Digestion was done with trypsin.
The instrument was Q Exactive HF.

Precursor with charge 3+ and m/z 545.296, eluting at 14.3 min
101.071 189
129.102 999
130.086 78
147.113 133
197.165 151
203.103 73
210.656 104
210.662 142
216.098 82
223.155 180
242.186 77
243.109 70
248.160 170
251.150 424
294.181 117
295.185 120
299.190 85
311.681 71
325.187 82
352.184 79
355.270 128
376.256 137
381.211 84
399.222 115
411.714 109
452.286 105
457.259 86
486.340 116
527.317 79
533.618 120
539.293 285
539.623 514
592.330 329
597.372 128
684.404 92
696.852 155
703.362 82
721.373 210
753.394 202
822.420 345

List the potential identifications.
KLLNQSQTETDKTK - 0.99

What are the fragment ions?
101.07 -> immonium Q | 129.10 -> y1-18 | 130.09 -> y1-17 | 147.11 -> y1 | 216.10 -> internal-QS | 242.19 -> b2 | 243.11 -> internal-NQ | 248.16 -> y2 | 299.19 -> b5^2+ | 352.18 -> y6-18^2+ | 355.27 -> b3 | 376.26 -> y3 | 411.71 -> y7^2+ | 452.29 -> b4-17 | 457.26 -> b8^2+ | 539.29 -> p-18^3+ | 539.62 -> p-17^3+ | 592.33 -> y5 | 597.37 -> b5 | 684.40 -> b6 | 696.85 -> y12^2+ | 703.36 -> y6-18 | 721.37 -> y6 | 753.39 -> y13^2+ | 822.42 -> y7

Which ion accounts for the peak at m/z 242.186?
At m/z 242.186 the ion is b2, which denotes the first 2 residues (KL), charge 1+.

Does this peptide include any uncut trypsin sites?
Cleavage was missed after K1 and K12, for a total of 2.

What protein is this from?
Oligopeptide-binding protein OppA (oppA, P24141), residues 479 to 492.